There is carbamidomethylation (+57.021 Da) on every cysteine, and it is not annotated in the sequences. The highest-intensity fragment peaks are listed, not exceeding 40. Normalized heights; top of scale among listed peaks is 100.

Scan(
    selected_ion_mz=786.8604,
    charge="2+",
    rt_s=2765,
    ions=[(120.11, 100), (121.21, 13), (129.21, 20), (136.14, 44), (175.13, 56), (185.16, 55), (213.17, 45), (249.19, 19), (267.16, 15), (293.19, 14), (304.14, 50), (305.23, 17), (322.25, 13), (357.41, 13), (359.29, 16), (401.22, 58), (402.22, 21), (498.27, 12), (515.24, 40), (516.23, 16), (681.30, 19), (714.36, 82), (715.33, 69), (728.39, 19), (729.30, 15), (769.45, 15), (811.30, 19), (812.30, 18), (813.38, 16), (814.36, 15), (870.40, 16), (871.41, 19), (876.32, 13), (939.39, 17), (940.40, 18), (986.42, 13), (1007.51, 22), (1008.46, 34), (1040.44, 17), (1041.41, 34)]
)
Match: SSFFTQM[+15.9949]NVNPER
Est. probability: 0.99
Could also be: none in contention
PTMs: oxidation on M7
Calculated mass: 1571.7038 Da
Explained intensity: 41%
Backbone bonds with an ion: 6 of 12
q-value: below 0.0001
From protein: Uncharacterized protein (SPN3US_0184, G5DES7)
Residues: 11-23
Organism: Salmonella phage
Neutral mass: 1571.706 Da
Ions assigned: immonium F at 120.11, y1 at 175.13, y2 at 304.14, b3 at 322.25, y3 at 401.22, y3 iso1 at 402.22, y4-NH3 at 498.27, y4 at 515.24, y4 iso1 at 516.23, b6-NH3 at 681.30, y6 at 728.39, y8-NH3 at 986.42, b9-H2O at 1040.44, b9-NH3 at 1041.41

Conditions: The material is from Salmonella phage SPN3US. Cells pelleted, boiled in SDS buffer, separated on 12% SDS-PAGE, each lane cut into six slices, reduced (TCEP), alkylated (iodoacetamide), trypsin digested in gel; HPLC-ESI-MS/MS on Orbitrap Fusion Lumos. Sample conditions: material: cells; medium: M9CA medium with glucose. Digestion of the proteins employed trypsin. The instrument in this experiment was Orbitrap Fusion Lumos. Fragment m/z values are accurate only to about 0.5.